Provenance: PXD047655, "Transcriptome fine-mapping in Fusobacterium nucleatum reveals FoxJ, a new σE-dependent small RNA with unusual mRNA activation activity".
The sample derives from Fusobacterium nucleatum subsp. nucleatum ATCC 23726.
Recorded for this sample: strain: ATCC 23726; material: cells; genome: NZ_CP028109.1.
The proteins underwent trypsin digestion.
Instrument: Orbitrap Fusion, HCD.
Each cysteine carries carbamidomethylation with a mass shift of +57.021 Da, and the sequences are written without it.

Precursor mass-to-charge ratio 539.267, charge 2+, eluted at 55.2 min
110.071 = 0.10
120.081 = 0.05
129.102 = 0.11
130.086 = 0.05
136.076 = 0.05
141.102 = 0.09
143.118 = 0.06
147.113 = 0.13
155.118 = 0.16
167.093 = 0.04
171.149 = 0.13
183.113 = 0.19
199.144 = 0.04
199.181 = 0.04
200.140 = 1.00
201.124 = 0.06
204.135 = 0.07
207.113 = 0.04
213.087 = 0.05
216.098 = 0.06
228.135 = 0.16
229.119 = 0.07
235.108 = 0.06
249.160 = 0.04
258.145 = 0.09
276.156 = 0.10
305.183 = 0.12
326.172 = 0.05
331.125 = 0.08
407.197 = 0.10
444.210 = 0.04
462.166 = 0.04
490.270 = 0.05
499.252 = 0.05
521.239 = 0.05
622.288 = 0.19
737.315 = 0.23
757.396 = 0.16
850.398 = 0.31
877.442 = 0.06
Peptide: NIIDTNMEK 99%
PTMs: none | Elemental formula: C44H76N12O17S | Calculated mass: 1076.5172 Da | Share of listed intensity explained: 63% | Cleavages seen: 7 of 8 | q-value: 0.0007 | Protein match: Outer membrane efflux protein (tolC, D5REV9) | Location: 200-208 | Observed mass: 1076.519 Da
Labelled peaks: 129.102 y1-18, 130.086 y1-17, 147.113 y1, 200.140 a2, 201.124 int. ID-28, 216.098 int. TN, 228.135 b2, 229.119 int. ID, 258.145 y2-18, 276.156 y2, 331.125 int. DTN, 407.197 y3, 444.210 int. IDTN, 462.166 int. DTNM, 521.239 y4, 622.288 y5, 737.315 y6, 850.398 y7